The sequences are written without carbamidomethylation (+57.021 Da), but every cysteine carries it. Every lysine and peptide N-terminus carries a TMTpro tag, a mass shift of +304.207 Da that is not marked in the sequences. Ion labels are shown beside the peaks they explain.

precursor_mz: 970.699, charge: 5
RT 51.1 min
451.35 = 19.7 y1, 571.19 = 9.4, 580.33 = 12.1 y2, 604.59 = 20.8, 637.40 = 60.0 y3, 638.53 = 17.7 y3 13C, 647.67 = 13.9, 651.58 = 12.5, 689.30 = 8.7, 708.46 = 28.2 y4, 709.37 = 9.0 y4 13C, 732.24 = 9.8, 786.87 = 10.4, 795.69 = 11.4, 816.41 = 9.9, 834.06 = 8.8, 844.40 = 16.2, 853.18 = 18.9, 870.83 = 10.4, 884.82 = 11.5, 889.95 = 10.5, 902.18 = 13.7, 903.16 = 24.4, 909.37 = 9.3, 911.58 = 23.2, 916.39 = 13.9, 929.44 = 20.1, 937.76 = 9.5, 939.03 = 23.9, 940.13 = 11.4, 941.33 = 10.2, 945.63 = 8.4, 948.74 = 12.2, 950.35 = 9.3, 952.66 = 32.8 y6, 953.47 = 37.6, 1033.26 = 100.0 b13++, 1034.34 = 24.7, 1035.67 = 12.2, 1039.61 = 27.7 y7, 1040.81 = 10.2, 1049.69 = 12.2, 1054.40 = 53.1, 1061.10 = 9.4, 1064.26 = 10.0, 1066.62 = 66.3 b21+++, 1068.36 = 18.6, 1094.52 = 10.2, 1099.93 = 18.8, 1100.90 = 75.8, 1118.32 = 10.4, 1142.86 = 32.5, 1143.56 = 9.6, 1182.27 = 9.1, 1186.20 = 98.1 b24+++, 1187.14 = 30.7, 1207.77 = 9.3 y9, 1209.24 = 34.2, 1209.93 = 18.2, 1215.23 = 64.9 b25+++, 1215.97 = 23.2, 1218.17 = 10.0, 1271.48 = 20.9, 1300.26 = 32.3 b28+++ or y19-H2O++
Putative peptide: QAEVANQETKEDLPAEN[+0.9840]GETKTEESPASDEAGEK [0.50]; or QAEVAN[+0.9840]QETKEDLPAENGETKTEESPASDEAGEK [0.10]; or QAEVANQETKEDLPAENGETKTEESPASDEAGEK selected as M+1 [0.10]
Measured neutral mass: 4848.459 Da

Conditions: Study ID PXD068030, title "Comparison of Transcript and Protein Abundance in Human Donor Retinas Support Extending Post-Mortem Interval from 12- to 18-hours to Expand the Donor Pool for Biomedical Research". Sample species: Homo sapiens. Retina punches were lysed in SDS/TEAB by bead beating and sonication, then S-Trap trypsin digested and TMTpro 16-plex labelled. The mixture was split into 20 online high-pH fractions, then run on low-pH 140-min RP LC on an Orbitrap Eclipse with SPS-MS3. Sample conditions: material: retina (macular punch inferior to fovea); mixed in multiplex: post-mortem interval 12 h and 18 h, 7 donors; fraction: high pH fraction 17% acetonitrile. Protease: trypsin. Measured on Orbitrap Eclipse (CID). Fragments were measured at unit resolution, so match them within 0.5 m/z.